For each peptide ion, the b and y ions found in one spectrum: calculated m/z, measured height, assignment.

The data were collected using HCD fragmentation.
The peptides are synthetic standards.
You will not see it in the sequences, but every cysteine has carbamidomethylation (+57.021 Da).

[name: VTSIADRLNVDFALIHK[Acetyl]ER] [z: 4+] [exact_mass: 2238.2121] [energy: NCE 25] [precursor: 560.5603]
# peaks
mass_to_charge = 201.123, i = 120, annotation = b2
mass_to_charge = 306.167, i = 20, annotation = y4(2+)
mass_to_charge = 362.709, i = 20, annotation = y5(2+)
mass_to_charge = 419.251, i = 10, annotation = y6(2+)
mass_to_charge = 474.267, i = 10, annotation = y3
mass_to_charge = 528.303, i = 30, annotation = y8(2+)
mass_to_charge = 551.646, i = 10, annotation = y13(3+)
mass_to_charge = 585.817, i = 20, annotation = y9(2+)
mass_to_charge = 589.988, i = 40, annotation = y14(3+)
mass_to_charge = 611.326, i = 60, annotation = y4
mass_to_charge = 613.667, i = 260, annotation = y15(3+)
mass_to_charge = 635.351, i = 10, annotation = y10(2+)
mass_to_charge = 651.362, i = 130, annotation = y16(3+)
mass_to_charge = 680.373, i = 999, annotation = y17(3+)
mass_to_charge = 714.055, i = 360, annotation = y18(3+)
mass_to_charge = 724.410, i = 30, annotation = y5
mass_to_charge = 837.494, i = 10, annotation = y6
$$$$

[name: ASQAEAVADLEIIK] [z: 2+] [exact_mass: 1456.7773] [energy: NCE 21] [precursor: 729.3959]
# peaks
mass_to_charge = 147.113, i = 160, annotation = y1
mass_to_charge = 159.076, i = 30, annotation = b2
mass_to_charge = 260.197, i = 130, annotation = y2
mass_to_charge = 287.135, i = 230, annotation = b3
mass_to_charge = 358.172, i = 350, annotation = b4
mass_to_charge = 373.281, i = 110, annotation = y3
mass_to_charge = 487.215, i = 350, annotation = b5
mass_to_charge = 502.324, i = 130, annotation = y4
mass_to_charge = 558.252, i = 370, annotation = b6
mass_to_charge = 615.408, i = 90, annotation = y5
mass_to_charge = 650.361, i = 340, annotation = y12(2+)
mass_to_charge = 657.320, i = 440, annotation = b7
mass_to_charge = 693.877, i = 70, annotation = y13(2+)
mass_to_charge = 728.357, i = 180, annotation = b8
mass_to_charge = 730.435, i = 370, annotation = y6
mass_to_charge = 801.472, i = 999, annotation = y7
mass_to_charge = 843.384, i = 50, annotation = b9
mass_to_charge = 900.540, i = 689, annotation = y8
mass_to_charge = 956.468, i = 60, annotation = b10
mass_to_charge = 971.577, i = 749, annotation = y9
mass_to_charge = 1085.511, i = 90, annotation = b11
mass_to_charge = 1100.620, i = 529, annotation = y10
mass_to_charge = 1171.657, i = 450, annotation = y11
mass_to_charge = 1198.595, i = 80, annotation = b12
mass_to_charge = 1299.715, i = 20, annotation = y12
mass_to_charge = 1311.679, i = 80, annotation = b13
$$$$

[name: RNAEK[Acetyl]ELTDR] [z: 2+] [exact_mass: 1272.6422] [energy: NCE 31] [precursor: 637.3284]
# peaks
mass_to_charge = 175.119, i = 999, annotation = y1
mass_to_charge = 290.146, i = 30, annotation = y2
mass_to_charge = 471.231, i = 190, annotation = b4
mass_to_charge = 492.759, i = 40, annotation = b8(2+)
mass_to_charge = 504.278, i = 190, annotation = y4
mass_to_charge = 633.320, i = 30, annotation = y5
mass_to_charge = 641.337, i = 40, annotation = b5
mass_to_charge = 770.379, i = 290, annotation = b6
mass_to_charge = 803.426, i = 170, annotation = y6
mass_to_charge = 883.463, i = 170, annotation = b7
mass_to_charge = 984.511, i = 80, annotation = b8
mass_to_charge = 1003.505, i = 90, annotation = y8
mass_to_charge = 1099.538, i = 929, annotation = b9
mass_to_charge = 1117.548, i = 290, annotation = y9
$$$$

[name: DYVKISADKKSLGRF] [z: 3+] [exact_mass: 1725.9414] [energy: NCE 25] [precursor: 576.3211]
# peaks
mass_to_charge = 279.098, i = 143, annotation = b2
mass_to_charge = 354.214, i = 143, annotation = y6(2+)
mass_to_charge = 418.261, i = 999, annotation = y7(2+)
mass_to_charge = 574.819, i = 285, annotation = b10(2+)
mass_to_charge = 579.325, i = 285, annotation = y5
mass_to_charge = 611.351, i = 285, annotation = y11(2+)
mass_to_charge = 675.399, i = 285, annotation = y12(2+)
mass_to_charge = 724.933, i = 143, annotation = y13(2+)
mass_to_charge = 892.441, i = 285, annotation = b8
$$$$

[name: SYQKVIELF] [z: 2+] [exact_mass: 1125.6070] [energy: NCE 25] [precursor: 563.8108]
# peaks
mass_to_charge = 166.086, i = 999, annotation = y1
mass_to_charge = 251.103, i = 180, annotation = b2
mass_to_charge = 279.170, i = 400, annotation = y2
mass_to_charge = 360.208, i = 10, annotation = b6(2+)
mass_to_charge = 379.161, i = 70, annotation = b3
mass_to_charge = 408.213, i = 60, annotation = y3
mass_to_charge = 424.729, i = 160, annotation = b7(2+)
mass_to_charge = 438.763, i = 30, annotation = y7(2+)
mass_to_charge = 481.271, i = 70, annotation = b8(2+)
mass_to_charge = 507.256, i = 50, annotation = b4
mass_to_charge = 520.295, i = 20, annotation = y8(2+)
mass_to_charge = 521.297, i = 20, annotation = y4
mass_to_charge = 606.325, i = 190, annotation = b5
mass_to_charge = 719.409, i = 270, annotation = b6
mass_to_charge = 748.460, i = 130, annotation = y6
mass_to_charge = 848.451, i = 839, annotation = b7
mass_to_charge = 876.519, i = 250, annotation = y7
mass_to_charge = 961.535, i = 430, annotation = b8
$$$$

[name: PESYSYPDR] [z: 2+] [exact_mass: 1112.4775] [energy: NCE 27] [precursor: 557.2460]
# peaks
mass_to_charge = 175.119, i = 90, annotation = y1
mass_to_charge = 227.103, i = 470, annotation = b2
mass_to_charge = 314.135, i = 170, annotation = b3
mass_to_charge = 387.199, i = 140, annotation = y3
mass_to_charge = 477.198, i = 30, annotation = b4
mass_to_charge = 550.262, i = 110, annotation = y4
mass_to_charge = 564.230, i = 20, annotation = b5
mass_to_charge = 637.294, i = 260, annotation = y5
mass_to_charge = 727.293, i = 10, annotation = b6
mass_to_charge = 800.357, i = 200, annotation = y6
mass_to_charge = 887.389, i = 999, annotation = y7
mass_to_charge = 939.373, i = 20, annotation = b8
mass_to_charge = 1016.432, i = 360, annotation = y8
$$$$